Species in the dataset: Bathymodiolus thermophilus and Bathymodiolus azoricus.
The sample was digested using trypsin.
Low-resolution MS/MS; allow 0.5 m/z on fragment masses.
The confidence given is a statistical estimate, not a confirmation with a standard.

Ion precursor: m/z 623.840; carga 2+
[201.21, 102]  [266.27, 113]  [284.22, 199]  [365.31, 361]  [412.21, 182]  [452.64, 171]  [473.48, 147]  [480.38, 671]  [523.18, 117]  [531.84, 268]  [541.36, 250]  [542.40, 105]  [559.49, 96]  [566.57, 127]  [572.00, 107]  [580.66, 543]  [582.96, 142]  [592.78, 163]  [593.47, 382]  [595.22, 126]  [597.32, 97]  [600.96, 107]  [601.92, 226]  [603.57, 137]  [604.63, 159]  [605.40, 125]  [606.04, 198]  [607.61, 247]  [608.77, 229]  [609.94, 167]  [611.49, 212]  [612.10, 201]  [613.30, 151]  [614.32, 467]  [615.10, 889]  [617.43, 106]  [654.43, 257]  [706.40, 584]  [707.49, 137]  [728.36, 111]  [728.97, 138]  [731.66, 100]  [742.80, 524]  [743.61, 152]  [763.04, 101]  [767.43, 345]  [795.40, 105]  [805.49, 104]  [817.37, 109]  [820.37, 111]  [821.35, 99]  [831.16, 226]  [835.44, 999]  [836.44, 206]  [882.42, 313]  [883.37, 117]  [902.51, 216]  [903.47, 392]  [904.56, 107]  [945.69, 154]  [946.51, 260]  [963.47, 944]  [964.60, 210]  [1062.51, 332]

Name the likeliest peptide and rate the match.
SPVQELIDFAK
Reliability: 99%

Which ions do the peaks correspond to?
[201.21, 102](y2-17)  [266.27, 113](b3-18)  [284.22, 199](b3)  [365.31, 361](y3)  [412.21, 182](b4)  [452.64, 171](unknown)  [473.48, 147](unknown)  [480.38, 671](y4)  [523.18, 117](unknown)  [531.84, 268](y9^2)  [541.36, 250](b5)  [542.40, 105](b5 M+1)  [559.49, 96](unknown)  [566.57, 127](unknown)  [572.00, 107](unknown)  [580.66, 543](y10^2)  [582.96, 142](unknown)  [592.78, 163](unknown)  [593.47, 382](y5)  [595.22, 126](unknown)  [597.32, 97](unknown)  [600.96, 107](unknown)  [601.92, 226](unknown)  [603.57, 137](unknown)  [604.63, 159](unknown)  [605.40, 125](unknown)  [606.04, 198](unknown)  [607.61, 247](unknown)  [608.77, 229](unknown)  [609.94, 167](unknown)  [611.49, 212](unknown)  [612.10, 201](unknown)  [613.30, 151](unknown)  [614.32, 467](unknown)  [615.10, 889](p-18^2)  [617.43, 106](unknown)  [654.43, 257](b6)  [706.40, 584](y6)  [707.49, 137](y6 M+1)  [728.36, 111](unknown)  [728.97, 138](unknown)  [731.66, 100](unknown)  [742.80, 524](unknown)  [743.61, 152](unknown)  [763.04, 101](unknown)  [767.43, 345](b7)  [795.40, 105](unknown)  [805.49, 104](unknown)  [817.37, 109](unknown)  [820.37, 111](unknown)  [821.35, 99](unknown)  [831.16, 226](unknown)  [835.44, 999](y7)  [836.44, 206](y7 M+1)  [882.42, 313](b8)  [883.37, 117](b8 M+1)  [902.51, 216](unknown)  [903.47, 392](unknown)  [904.56, 107](unknown)  [945.69, 154](unknown)  [946.51, 260](y8-17)  [963.47, 944](y8)  [964.60, 210](y8 M+1)  [1062.51, 332](y9)